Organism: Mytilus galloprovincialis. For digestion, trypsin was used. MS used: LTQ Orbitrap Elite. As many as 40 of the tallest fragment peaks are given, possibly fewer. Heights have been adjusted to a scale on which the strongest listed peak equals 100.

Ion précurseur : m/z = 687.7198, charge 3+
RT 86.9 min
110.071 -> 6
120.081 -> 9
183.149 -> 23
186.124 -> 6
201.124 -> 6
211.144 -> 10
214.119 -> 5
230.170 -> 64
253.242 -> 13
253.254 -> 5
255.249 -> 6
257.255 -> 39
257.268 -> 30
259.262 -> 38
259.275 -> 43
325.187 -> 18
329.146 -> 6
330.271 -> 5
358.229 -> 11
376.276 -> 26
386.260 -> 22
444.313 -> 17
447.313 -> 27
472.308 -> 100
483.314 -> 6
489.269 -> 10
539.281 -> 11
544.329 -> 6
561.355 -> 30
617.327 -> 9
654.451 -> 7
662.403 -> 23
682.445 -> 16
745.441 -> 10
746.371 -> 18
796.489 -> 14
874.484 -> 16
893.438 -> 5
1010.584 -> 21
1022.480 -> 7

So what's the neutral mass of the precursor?
2060.138 Da [(m/z − 1.00728) × 3].

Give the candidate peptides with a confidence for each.
NK(+229.16)PINVDIEM(+15.99)TNAK(+229.16)
Conf.: 99%

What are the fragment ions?
230.17 = whole tag, 325.19 = PIN internal, 329.15 = NVD internal, 376.28 = y1, 444.31 = a2, 447.31 = y2, 472.31 = b2, 539.28 = PINVD internal, 544.33 = y3-NH3, 561.36 = y3, 654.45 = a4, 662.40 = y4, 682.45 = b4, 745.44 = y5-CH4SO, 796.49 = b5, 874.48 = y6-CH4SO, 1010.58 = b7